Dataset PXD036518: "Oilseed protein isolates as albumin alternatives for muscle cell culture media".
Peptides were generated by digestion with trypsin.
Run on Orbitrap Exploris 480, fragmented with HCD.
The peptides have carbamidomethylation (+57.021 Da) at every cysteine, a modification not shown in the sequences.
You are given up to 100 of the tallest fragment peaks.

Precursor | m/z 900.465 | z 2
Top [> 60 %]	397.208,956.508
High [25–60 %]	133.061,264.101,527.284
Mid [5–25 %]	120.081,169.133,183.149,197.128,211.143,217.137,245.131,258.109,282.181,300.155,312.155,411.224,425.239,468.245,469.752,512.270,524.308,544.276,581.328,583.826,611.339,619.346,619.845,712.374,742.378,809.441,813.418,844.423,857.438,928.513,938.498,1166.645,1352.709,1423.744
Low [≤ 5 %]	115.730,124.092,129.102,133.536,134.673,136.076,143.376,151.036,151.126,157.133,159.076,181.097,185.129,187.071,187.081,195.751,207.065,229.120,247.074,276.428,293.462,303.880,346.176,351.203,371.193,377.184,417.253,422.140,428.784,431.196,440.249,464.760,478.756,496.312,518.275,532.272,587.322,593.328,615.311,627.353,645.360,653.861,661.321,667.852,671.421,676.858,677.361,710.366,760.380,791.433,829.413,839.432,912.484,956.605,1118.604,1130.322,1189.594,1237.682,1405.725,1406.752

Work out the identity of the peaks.
m/z 120.081: imm(F)
m/z 133.061: y1+
m/z 169.133: a2+
m/z 197.128: b2+
m/z 247.074: y2-NH3+
m/z 258.109: ADA internal
m/z 264.101: y2+
m/z 282.181: PLA internal
m/z 300.155: LAD internal
m/z 312.155: PVD internal
m/z 346.176: PTF internal
m/z 371.193: LADA internal
m/z 377.184: y3+
m/z 397.208: PLAD internal
m/z 411.224: b4+
m/z 425.239: PVDI internal
m/z 431.196: y4-NH3+
m/z 468.245: PLADA internal
m/z 496.312: a5+
m/z 512.270: PVDIS internal
m/z 524.308: b5+
m/z 581.328: PLADAL internal
m/z 593.328: b6-H2O+
m/z 611.339: b6+
m/z 627.353: PTFPLA internal
m/z 791.433: b8-H2O+
m/z 809.441: b8+
m/z 844.423: y8+
m/z 928.513: a9+
m/z 938.498: b9-H2O+
m/z 956.508: b9+
m/z 1166.645: b11+
m/z 1189.594: y11+
m/z 1237.682: b12+
m/z 1352.709: b13+
m/z 1405.725: b14-H2O+
m/z 1423.744: b14+

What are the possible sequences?
VPVDISPTFPLADALMN
Chance of being right: 95%

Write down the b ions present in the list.
b2, b4, b5, b6, b8, b9, b11, b12, b13 and b14.

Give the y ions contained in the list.
y1, y2, y3, y8 and y11.

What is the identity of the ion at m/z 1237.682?
Ion: b12+. m/z: 1237.682. Corresponds to the first 12 residues (VPVDISPTFPLA), charge 1+.